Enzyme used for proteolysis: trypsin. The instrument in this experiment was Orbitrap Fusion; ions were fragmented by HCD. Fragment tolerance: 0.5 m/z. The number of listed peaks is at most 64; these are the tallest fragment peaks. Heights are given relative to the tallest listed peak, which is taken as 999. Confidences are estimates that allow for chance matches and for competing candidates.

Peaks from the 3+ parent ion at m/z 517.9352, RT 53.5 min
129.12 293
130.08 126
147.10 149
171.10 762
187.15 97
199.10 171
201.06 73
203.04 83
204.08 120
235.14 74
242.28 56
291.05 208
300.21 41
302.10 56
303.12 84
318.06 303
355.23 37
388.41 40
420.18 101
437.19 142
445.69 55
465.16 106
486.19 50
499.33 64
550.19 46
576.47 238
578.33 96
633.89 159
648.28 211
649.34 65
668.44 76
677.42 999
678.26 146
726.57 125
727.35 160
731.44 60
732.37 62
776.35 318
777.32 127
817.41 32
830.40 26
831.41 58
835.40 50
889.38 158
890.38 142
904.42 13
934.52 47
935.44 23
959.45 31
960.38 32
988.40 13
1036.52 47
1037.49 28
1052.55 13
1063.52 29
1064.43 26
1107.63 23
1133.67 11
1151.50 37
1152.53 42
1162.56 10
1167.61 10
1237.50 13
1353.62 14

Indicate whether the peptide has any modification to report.
None to report.

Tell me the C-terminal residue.
K (lysine).

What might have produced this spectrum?
VVSDDFLKEVESGK (near certain)

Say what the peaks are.
y1-H2O (129.12), y1 (147.10), a2 (171.10), y2-NH3 (187.15), b2 (199.10), y2 (204.08), y3 (291.05), y4 (420.18), y8++ (445.69), y10++ (576.47), y11++ (633.89), y6 (648.28), y6 isotope (649.34), y12-H2O++ (668.44), y12++ (677.42), y13++ (727.35), y7 or b7 (776.35), y8 (889.38), b8 (904.42), y9 (1036.52), y9 isotope (1037.49), y10 (1151.50), y12 (1353.62)

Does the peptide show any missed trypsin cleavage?
Yes, 1: after K8.

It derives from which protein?
Poly [ADP-ribose] polymerase 1 (parp1, P31669), residues 437 to 450 (other genes whose proteins hold it: 1).

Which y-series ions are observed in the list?
y1, y2, y3, y4, y6, y8, y9, y10, y11, y12 and y13.